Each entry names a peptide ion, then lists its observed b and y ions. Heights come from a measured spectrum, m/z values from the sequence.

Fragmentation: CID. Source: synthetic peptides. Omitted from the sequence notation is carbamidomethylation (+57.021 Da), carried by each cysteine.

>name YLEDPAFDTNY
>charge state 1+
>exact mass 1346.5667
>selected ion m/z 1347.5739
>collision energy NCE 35
#1 397.172/1 (y3)
#2 406.197/1 (b3)
#3 512.199/1 (y4)
#4 521.224/4 (b4)
#5 618.277/1 (b5)
#6 659.267/5 (y5)
#7 689.314/17 (b6)
#8 730.304/1 (y6)
#9 827.357/100 (y7)
#10 836.383/48 (b7)
#11 942.384/21 (y8)
#12 951.409/39 (b8)
#13 1052.457/38 (b9)
#14 1071.427/7 (y9)
#15 1166.500/49 (b10)
#16 1184.511/2 (y10)
END

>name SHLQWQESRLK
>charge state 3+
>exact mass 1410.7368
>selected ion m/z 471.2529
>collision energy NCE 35
#1 147.113/4 (y1)
#2 225.098/92 (b2)
#3 233.624/1 (b4++)
#4 252.169/14 (y4++)
#5 260.197/4 (y2)
#6 316.690/5 (y5++)
#7 326.664/19 (b5++)
#8 338.182/46 (b3)
#9 380.719/6 (y6++)
#10 390.693/8 (b6++)
#11 416.298/6 (y3)
#12 455.214/9 (b7++)
#13 466.241/1 (b4)
#14 473.759/2 (y7++)
#15 498.730/1 (b8++)
#16 503.330/46 (y4)
#17 537.788/33 (y8++)
#18 576.781/20 (b9++)
#19 632.373/100 (y5)
#20 633.323/74 (b10++)
#21 652.320/24 (b5)
#22 662.860/4 (y10++)
#23 760.431/16 (y6)
#24 780.379/8 (b6)
#25 909.421/4 (b7)
#26 946.510/9 (y7)
#27 996.453/1 (b8)
#28 1074.569/1 (y8)
END

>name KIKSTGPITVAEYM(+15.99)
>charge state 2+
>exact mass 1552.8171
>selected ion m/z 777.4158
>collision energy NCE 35
#1 242.186/5 (b2)
#2 329.117/80 (y2)
#3 370.281/12 (b3)
#4 413.263/2 (b8++)
#5 457.313/4 (b4)
#6 458.159/7 (y3)
#7 513.321/3 (b10++)
#8 529.196/43 (y4)
#9 548.840/5 (b11++)
#10 558.361/13 (b5)
#11 613.361/26 (b12++)
#12 615.382/20 (b6)
#13 628.265/32 (y5)
#14 656.826/3 (y12++)
#15 694.893/100 (b13++)
#16 712.435/8 (b7)
#17 713.368/28 (y13++)
#18 729.312/32 (y6)
#19 825.519/63 (b8)
#20 842.396/3 (y7)
#21 926.567/34 (b9)
#22 939.449/13 (y8)
#23 996.471/14 (y9)
#24 1025.635/100 (b10)
#25 1096.672/58 (b11)
#26 1097.518/36 (y10)
#27 1184.550/18 (y11)
#28 1225.715/97 (b12)
#29 1312.645/11 (y12)
#30 1388.778/25 (b13)
#31 1425.729/6 (y13)
END

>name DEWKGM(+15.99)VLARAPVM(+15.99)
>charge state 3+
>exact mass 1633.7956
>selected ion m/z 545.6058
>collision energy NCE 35
#1 166.053/7 (y1)
#2 245.077/9 (b2)
#3 265.122/1 (y2)
#4 280.129/1 (b4++)
#5 295.160/2 (y5++)
#6 308.640/1 (b5++)
#7 362.174/6 (y3)
#8 382.158/5 (b6++)
#9 387.221/9 (y7++)
#10 431.692/12 (b7++)
#11 433.212/5 (y4)
#12 436.755/4 (y8++)
#13 488.234/36 (b8++)
#14 510.272/7 (y9++)
#15 523.752/14 (b9++)
#16 559.251/2 (b4)
#17 589.313/11 (y5)
#18 601.803/8 (b10++)
#19 602.831/9 (y11++)
#20 637.322/15 (b11++)
#21 660.350/49 (y6)
#22 695.870/86 (y12++)
#23 735.382/100 (b13++)
#24 760.392/3 (y13++)
#25 763.308/6 (b6)
#26 773.434/9 (y7)
#27 862.376/18 (b7)
#28 872.502/2 (y8)
#29 975.460/1 (b8)
#30 1019.538/1 (y9)
#31 1046.498/1 (b9)
#32 1076.559/1 (y10)
END

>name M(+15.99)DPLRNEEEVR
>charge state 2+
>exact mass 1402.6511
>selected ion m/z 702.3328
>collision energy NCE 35
#1 263.070/1 (b2)
#2 274.187/7 (y2)
#3 331.161/1 (y5++)
#4 360.122/1 (b3)
#5 372.179/1 (b6++)
#6 403.230/2 (y3)
#7 436.700/1 (b7++)
#8 466.233/1 (y7++)
#9 473.206/1 (b4)
#10 501.221/1 (b8++)
#11 522.775/1 (y8++)
#12 532.273/2 (y4)
#13 565.743/1 (b9++)
#14 571.302/100 (y9++)
#15 615.277/1 (b10++)
#16 629.308/1 (b5)
#17 661.315/2 (y5)
#18 743.350/1 (b6)
#19 775.358/1 (y6)
#20 872.393/2 (b7)
#21 931.459/1 (y7)
#22 1001.436/2 (b8)
#23 1130.478/7 (b9)
#24 1229.547/1 (b10)
END

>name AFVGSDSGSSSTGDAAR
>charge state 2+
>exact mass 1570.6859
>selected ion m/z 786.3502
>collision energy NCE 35
#1 219.113/1 (b2)
#2 246.156/1 (y2)
#3 317.193/8 (y3)
#4 318.181/6 (b3)
#5 375.203/4 (b4)
#6 382.680/1 (y8++)
#7 432.220/4 (y4)
#8 454.707/1 (y10++)
#9 462.235/5 (b5)
#10 489.242/16 (y5)
#11 498.223/1 (y11++)
#12 555.737/1 (y12++)
#13 577.262/14 (b6)
#14 590.289/17 (y6)
#15 599.253/8 (y13++)
#16 627.763/29 (y14++)
#17 664.294/9 (b7)
#18 677.297/100 (y15++)
#19 677.321/100 (y7)
#20 721.315/5 (b8)
#21 750.832/8 (y16++)
#22 764.353/29 (y8)
#23 808.347/6 (b9)
#24 851.385/20 (y9)
#25 895.379/5 (b10)
#26 908.407/43 (y10)
#27 982.411/4 (b11)
#28 995.439/54 (y11)
#29 1083.459/4 (b12)
#30 1110.466/33 (y12)
#31 1140.480/1 (b13)
#32 1197.498/27 (y13)
#33 1254.519/54 (y14)
#34 1255.507/16 (b14)
#35 1326.544/3 (b15)
#36 1353.588/8 (y15)
#37 1397.582/5 (b16)
#38 1500.656/1 (y16)
END

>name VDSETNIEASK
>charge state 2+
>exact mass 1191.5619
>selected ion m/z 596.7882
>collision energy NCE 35
#1 215.103/21 (b2)
#2 234.145/11 (y2)
#3 274.158/1 (y5++)
#4 302.135/6 (b3)
#5 305.182/21 (y3)
#6 331.179/1 (y6++)
#7 381.703/1 (y7++)
#8 431.177/10 (b4)
#9 434.225/47 (y4)
#10 446.225/1 (y8++)
#11 489.741/28 (y9++)
#12 532.225/5 (b5)
#13 547.254/20 (y10++)
#14 547.309/20 (y5)
#15 646.268/5 (b6)
#16 661.352/31 (y6)
#17 759.352/16 (b7)
#18 762.399/80 (y7)
#19 888.395/11 (b8)
#20 891.442/17 (y8)
#21 959.432/9 (b9)
#22 978.474/100 (y9)
#23 1046.464/5 (b10)
#24 1093.501/15 (y10)
END

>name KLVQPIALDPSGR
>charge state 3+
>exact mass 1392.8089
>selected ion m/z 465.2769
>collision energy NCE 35
#1 160.090/1 (y3++)
#2 171.131/5 (b3++)
#3 175.119/3 (y1)
#4 208.616/28 (y4++)
#5 232.140/4 (y2)
#6 235.160/2 (b4++)
#7 242.186/3 (b2)
#8 266.130/15 (y5++)
#9 283.687/6 (b5++)
#10 319.172/6 (y3)
#11 322.672/19 (y6++)
#12 340.229/37 (b6++)
#13 341.255/12 (b3)
#14 358.190/14 (y7++)
#15 375.747/34 (b7++)
#16 414.732/3 (y8++)
#17 416.225/100 (y4)
#18 432.289/59 (b8++)
#19 463.259/1 (y9++)
#20 469.313/13 (b4)
#21 489.803/69 (b9++)
#22 527.288/9 (y10++)
#23 531.252/54 (y5)
#24 538.329/4 (b10++)
#25 566.366/9 (b5)
#26 576.822/6 (y11++)
#27 581.845/10 (b11++)
#28 610.356/1 (b12++)
#29 633.364/2 (y12++)
#30 644.336/22 (y6)
#31 679.450/17 (b6)
#32 715.373/43 (y7)
#33 750.487/25 (b7)
#34 863.571/6 (b8)
#35 925.510/1 (y9)
#36 978.598/12 (b9)
END

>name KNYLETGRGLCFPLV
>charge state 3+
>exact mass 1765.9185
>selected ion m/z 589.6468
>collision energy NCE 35
#1 231.170/1 (y2)
#2 243.145/1 (b2)
#3 260.150/1 (b4++)
#4 328.223/9 (y3)
#5 375.195/1 (b6++)
#6 406.208/1 (b3)
#7 475.292/4 (y4)
#8 481.756/1 (b8++)
#9 509.779/1 (y9++)
#10 510.267/1 (b9++)
#11 519.293/1 (b4)
#12 560.303/1 (y10++)
#13 566.809/5 (b10++)
#14 624.824/1 (y11++)
#15 635.322/1 (y5)
#16 646.824/12 (b11++)
#17 681.366/1 (y12++)
#18 720.359/76 (b12++)
#19 748.406/1 (y6)
#20 749.383/1 (b6)
#21 768.885/9 (b13++)
#22 805.428/1 (y7)
#23 806.404/1 (b7)
#24 819.919/1 (y14++)
#25 825.427/100 (b14++)
#26 961.529/1 (y8)
#27 962.505/1 (b8)
#28 1019.527/1 (b9)
#29 1119.598/1 (y10)
#30 1132.611/1 (b10)
#31 1292.642/1 (b11)
#32 1361.725/1 (y12)
END

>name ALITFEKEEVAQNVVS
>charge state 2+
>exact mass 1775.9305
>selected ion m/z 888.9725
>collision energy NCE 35
#1 298.213/1 (b3)
#2 304.187/1 (y3)
#3 399.260/1 (b4)
#4 418.230/2 (y4)
#5 531.279/1 (b9++)
#6 546.288/3 (y5)
#7 546.329/3 (b5)
#8 580.814/1 (b10++)
#9 616.312/1 (y11++)
#10 616.332/1 (b11++)
#11 617.325/6 (y6)
#12 675.371/2 (b6)
#13 680.361/2 (b12++)
#14 689.846/1 (y12++)
#15 716.394/3 (y7)
#16 737.383/13 (b13++)
#17 740.370/1 (y13++)
#18 786.917/100 (b14++)
#19 796.912/1 (y14++)
#20 803.466/1 (b7)
#21 836.451/37 (b15++)
#22 845.436/1 (y8)
#23 853.454/1 (y15++)
#24 932.509/2 (b8)
#25 974.479/1 (y9)
#26 1061.551/8 (b9)
#27 1102.574/1 (y10)
#28 1160.620/25 (b10)
#29 1231.616/9 (y11)
#30 1231.657/9 (b11)
#31 1359.715/11 (b12)
#32 1378.685/1 (y12)
#33 1473.758/2 (b13)
#34 1479.733/1 (y13)
#35 1572.827/1 (b14)
END